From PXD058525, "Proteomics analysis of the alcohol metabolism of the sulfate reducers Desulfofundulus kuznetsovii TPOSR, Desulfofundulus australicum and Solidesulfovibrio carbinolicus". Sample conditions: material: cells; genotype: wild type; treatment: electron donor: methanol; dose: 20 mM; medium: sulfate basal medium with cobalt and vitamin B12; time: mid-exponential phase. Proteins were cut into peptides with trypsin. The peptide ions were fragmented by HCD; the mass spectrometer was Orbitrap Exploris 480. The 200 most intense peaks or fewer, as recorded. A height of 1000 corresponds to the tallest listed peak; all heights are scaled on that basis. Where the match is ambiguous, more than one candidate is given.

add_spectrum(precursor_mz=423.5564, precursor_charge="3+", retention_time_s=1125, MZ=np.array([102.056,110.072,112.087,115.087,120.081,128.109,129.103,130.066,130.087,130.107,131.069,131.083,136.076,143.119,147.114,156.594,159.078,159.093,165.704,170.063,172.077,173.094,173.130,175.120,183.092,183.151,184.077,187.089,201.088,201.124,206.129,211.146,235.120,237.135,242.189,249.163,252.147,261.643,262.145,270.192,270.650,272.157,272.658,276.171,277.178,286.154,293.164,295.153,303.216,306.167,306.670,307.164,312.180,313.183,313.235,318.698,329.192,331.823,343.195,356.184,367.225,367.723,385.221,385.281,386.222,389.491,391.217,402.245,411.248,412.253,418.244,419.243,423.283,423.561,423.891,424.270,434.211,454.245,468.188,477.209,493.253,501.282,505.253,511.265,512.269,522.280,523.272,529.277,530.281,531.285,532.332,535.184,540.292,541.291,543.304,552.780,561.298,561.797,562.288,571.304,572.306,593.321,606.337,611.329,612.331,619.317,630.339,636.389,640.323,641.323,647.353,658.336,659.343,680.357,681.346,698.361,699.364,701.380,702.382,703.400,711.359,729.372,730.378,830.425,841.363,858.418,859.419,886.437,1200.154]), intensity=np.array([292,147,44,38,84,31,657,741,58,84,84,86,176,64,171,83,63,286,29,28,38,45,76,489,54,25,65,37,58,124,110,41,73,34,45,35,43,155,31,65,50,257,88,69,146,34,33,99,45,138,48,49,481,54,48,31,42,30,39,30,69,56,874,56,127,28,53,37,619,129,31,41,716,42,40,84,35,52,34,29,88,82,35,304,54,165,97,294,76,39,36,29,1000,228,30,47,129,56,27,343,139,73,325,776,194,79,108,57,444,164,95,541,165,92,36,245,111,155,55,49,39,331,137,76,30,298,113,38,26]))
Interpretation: RLDWSAEVHR
Confidence in the match: 99%
Formula: C55H85N19O16 | Backbone bonds with an ion: 8 of 9 | Protein match: Chemotaxis protein CheR (C3Y92_04150, A0A4P6HIU2) | Position in protein: 875-884 | Precursor neutral mass: 1267.647 Da | Order not fixed by the main ion series: R1-L2
Marked peaks: immonium E = 102.056, immonium H = 110.072, immonium R-NH3 = 112.087, internal-SA-CO = 131.083, y2²⁺ = 156.594, internal-SA = 159.078, immonium W = 159.093, internal-AE-CO = 173.094, y1 = 175.120, internal-AE = 201.088, y3²⁺ = 206.129, internal-VH = 237.135, y4-H2O²⁺ = 261.643, y4-H2O²⁺ isotope = 262.145, b2 = 270.192, y4²⁺ = 270.650, b4²⁺ = 286.154, y2-NH3 = 295.153, y5²⁺ = 306.167, y5²⁺ isotope = 306.670, y2 = 312.180, y2 isotope = 313.183, b6-H2O²⁺ = 356.184, b3 = 385.221, b3 isotope = 386.222, y3 = 411.248, y3 isotope = 412.253, y7-NH3²⁺ = 434.211, y4-H2O = 522.280, y4 = 540.292, y4 isotope = 541.291, a4 = 543.304, b4 = 571.304, b4 isotope = 572.306, y5-H2O = 593.321, y5 = 611.329, y5 isotope = 612.331, a5 = 630.339, b5-H2O = 640.323, b5-H2O isotope = 641.323, b5 = 658.336, b5 isotope = 659.343, y6-H2O = 680.357, y6 = 698.361, y6 isotope = 699.364, a6 = 701.380, a6 isotope = 702.382, b6-H2O = 711.359, b6 = 729.372, b6 isotope = 730.378, a7 = 830.425, b7 = 858.418, b7 isotope = 859.419